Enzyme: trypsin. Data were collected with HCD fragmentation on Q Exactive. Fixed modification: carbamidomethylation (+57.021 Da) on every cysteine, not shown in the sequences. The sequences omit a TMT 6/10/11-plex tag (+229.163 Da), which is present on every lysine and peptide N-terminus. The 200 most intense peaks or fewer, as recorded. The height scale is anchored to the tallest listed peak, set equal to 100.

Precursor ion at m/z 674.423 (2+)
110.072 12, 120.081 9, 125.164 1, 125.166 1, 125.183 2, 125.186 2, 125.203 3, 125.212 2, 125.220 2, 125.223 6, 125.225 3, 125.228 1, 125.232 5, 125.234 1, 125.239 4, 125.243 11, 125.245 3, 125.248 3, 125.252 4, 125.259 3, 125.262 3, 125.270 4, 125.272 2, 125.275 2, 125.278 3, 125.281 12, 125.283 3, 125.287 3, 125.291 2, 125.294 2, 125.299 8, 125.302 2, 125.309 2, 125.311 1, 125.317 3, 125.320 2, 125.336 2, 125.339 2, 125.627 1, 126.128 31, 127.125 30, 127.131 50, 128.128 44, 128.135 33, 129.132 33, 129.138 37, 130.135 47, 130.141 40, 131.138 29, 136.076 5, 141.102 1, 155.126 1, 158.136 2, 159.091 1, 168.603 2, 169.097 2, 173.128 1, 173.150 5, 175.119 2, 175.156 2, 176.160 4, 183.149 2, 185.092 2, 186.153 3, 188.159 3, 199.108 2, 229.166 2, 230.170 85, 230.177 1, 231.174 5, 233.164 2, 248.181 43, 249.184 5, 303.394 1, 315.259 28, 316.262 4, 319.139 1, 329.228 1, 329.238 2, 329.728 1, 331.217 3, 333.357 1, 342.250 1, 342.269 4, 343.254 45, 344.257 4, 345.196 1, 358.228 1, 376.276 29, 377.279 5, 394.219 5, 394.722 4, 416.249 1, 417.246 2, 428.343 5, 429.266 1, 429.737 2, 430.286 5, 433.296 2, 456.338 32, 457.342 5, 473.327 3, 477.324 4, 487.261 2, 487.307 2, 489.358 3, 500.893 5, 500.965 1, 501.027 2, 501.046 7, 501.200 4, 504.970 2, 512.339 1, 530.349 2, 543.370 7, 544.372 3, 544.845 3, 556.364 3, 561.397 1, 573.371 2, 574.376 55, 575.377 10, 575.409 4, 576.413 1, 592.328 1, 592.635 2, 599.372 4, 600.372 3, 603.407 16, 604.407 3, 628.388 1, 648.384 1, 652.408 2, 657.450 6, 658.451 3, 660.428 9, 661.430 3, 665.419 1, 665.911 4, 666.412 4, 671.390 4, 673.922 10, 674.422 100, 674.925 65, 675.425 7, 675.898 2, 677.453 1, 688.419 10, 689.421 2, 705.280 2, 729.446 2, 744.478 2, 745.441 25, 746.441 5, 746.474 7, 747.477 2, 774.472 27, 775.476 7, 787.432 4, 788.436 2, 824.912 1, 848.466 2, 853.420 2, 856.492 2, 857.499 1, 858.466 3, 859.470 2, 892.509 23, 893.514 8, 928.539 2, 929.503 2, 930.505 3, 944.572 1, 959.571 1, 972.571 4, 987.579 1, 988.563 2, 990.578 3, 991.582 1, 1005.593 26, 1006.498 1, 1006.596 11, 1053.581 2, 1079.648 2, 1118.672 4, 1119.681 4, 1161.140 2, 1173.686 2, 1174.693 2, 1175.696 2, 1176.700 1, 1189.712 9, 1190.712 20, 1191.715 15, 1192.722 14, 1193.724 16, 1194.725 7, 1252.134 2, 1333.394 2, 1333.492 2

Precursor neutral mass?
1346.831 Da [(m/z − 1.00728) × 2].

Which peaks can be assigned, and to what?
precursor^2 (674.422), tag ion (230.170), precursor^2 iso1 (674.925), y3 (574.376), tag reporter (127.131), tag reporter (130.135), b1 (343.254), tag reporter (128.128), tag reporter (130.141), tag reporter (129.138), tag reporter (129.132), tag reporter (128.135), b2 (456.338), tag reporter (126.128), tag reporter (127.125), y1 (376.276), tag reporter (131.138), a1 (315.259), b5 (774.472), y7 (1005.593), y5 (745.441), y6 (892.509), b3 (603.407), y7 iso1 (1006.596), y3 iso1 (575.377), y4 (688.419), immonium F (120.081), b4 (660.428), y6 iso1 (893.514), precursor^2 iso2 (675.425), b5 iso1 (775.476), a5 (746.474), tag ion iso1 (231.174), b2 iso1 (457.342), a2 (428.343), y1 iso1 (377.279), y5 iso1 (746.441), b1 iso1 (344.257), y2 (477.324), precursor-17^2 (665.911), b7 (972.571), precursor-17^2 iso1 (666.412), a1 iso1 (316.262), a3 (575.409), y4-17 (671.390), y3-18 (556.364), b3 iso1 (604.407), b4 iso1 (661.430), a5 iso1 (747.477), y4 iso1 (689.421), y7-17 (988.563), internal PT (199.108), a3 iso1 (576.413), a7 (944.572), internal FGN (319.139), y7-18 (987.579), precursor-18^2 (665.419)

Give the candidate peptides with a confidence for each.
ILFGNPTK (almost certain, 99%)